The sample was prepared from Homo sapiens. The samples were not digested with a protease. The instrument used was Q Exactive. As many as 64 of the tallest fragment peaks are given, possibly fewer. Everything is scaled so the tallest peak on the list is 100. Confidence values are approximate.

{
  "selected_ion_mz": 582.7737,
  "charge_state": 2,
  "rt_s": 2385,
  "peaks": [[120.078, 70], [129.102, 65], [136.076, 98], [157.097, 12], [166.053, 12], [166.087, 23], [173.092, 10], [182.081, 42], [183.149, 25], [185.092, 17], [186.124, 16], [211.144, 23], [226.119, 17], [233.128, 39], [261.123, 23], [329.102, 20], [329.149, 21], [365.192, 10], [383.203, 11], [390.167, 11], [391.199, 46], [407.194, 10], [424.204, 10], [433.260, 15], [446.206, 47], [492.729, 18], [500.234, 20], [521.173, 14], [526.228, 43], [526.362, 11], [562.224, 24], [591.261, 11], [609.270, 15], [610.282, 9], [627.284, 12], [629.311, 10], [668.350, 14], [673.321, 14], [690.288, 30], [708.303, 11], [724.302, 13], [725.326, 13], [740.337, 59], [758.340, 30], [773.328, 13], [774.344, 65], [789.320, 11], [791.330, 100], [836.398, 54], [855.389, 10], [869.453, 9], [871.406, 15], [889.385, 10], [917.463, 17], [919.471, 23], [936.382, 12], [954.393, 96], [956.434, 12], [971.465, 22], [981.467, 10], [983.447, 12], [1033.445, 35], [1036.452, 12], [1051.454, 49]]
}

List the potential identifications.
LPYTGAHDGSF
ID confidence: 0.99
Alternative assignments: nothing close

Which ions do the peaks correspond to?
791.330 = y8 | 136.076 = imm. Y | 954.393 = y9 | 120.078 = imm. F | 1051.454 = y10 | 526.228 = y10 2+ | 233.128 = int. PY-CO | 1033.445 = y10-H2O | 690.288 = y7 | 183.149 = a2 | 562.224 = y5 | 261.123 = int. PY | 211.144 = b2 | 166.087 = y1 | 500.234 = b10 2+ | 773.328 = y8-H2O | 627.284 = int. PYTGAH | 936.382 = y9-H2O | 855.389 = b8

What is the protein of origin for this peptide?
Phospholipid-transporting ATPase ABCA7 (ABCA7, Q8IZY2), residues 1103 to 1113.

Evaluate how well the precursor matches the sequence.
Since the calculated m/z is 582.7696, the error works out to +7.0 ppm.